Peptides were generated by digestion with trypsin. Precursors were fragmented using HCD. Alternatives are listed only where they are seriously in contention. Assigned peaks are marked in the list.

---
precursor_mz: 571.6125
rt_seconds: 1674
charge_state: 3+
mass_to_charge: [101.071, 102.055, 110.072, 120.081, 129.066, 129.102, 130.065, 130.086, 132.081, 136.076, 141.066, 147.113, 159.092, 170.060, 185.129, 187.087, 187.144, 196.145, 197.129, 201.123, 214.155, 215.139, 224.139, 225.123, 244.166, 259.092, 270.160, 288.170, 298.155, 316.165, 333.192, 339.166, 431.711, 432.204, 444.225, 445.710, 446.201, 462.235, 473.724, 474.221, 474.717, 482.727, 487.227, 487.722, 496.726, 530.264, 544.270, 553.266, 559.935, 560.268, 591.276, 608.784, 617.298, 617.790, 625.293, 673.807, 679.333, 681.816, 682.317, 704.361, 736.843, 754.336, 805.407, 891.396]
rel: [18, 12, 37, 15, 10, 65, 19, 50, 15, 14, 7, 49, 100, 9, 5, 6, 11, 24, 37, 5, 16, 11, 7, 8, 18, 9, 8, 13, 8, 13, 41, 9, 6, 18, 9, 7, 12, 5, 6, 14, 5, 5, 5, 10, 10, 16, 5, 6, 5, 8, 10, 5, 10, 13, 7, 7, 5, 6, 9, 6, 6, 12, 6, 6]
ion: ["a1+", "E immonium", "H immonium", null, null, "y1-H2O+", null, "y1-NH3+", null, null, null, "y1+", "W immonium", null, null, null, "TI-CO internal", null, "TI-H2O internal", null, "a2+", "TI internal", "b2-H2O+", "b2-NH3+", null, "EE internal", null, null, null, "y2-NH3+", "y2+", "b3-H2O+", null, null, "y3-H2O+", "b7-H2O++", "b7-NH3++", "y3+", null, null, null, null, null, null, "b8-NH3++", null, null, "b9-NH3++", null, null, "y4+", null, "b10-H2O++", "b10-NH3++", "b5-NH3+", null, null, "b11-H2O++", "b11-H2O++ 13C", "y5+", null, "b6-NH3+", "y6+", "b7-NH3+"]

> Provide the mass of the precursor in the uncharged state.
1711.816 Da, where the mass equals 3 times (m/z − 1.00728).

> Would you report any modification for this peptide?
Negative.

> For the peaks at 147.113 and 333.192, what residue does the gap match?
For a gap of 186.079, the match is tryptophan (W), with residue mass 186.079.

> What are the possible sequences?
QLDEREHTIEEWK
Est. probability: 0.99

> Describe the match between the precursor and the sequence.
Expected m/z 571.6128; deviation -0.5 ppm.

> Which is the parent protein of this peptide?
Mitogen-activated protein kinase 8 (Mapk8, Q91Y86), residues 341 to 353; number of other genes with the same peptide: 1.